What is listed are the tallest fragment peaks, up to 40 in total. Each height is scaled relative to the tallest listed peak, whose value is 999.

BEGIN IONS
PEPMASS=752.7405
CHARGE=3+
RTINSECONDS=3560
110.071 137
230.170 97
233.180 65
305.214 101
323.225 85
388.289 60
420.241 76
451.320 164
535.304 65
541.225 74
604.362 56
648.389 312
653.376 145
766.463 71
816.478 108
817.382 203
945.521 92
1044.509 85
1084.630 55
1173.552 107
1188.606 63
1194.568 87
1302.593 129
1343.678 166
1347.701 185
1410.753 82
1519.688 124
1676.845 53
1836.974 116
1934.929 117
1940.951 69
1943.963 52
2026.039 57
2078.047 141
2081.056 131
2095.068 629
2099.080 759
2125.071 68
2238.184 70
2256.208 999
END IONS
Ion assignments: 2256.21 p, 451.32 y1, 1836.97 y13, 305.21 cleaved tag, 1194.57 b8, 1410.75 y9, 420.24 b1, 604.36 b3, 1676.85 b12
Peptide call: [TMTpro]-DAIQNPNDIQLQEK[TMTpro] + a sodium ion in place of a proton (+21.982 Da) (site open)
Chance of being right: 0.40
Other possibilities: none

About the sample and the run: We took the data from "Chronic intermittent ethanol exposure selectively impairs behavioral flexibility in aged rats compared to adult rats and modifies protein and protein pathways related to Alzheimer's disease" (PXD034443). The sample was prepared from Rattus norvegicus. The sample: material: hippocampus; time: aged (70 weeks old at start); tmt mix: ethanol gavage and water gavage rats; fraction: 17. The digesting enzyme was trypsin. Acquisition was done on Q Exactive HF.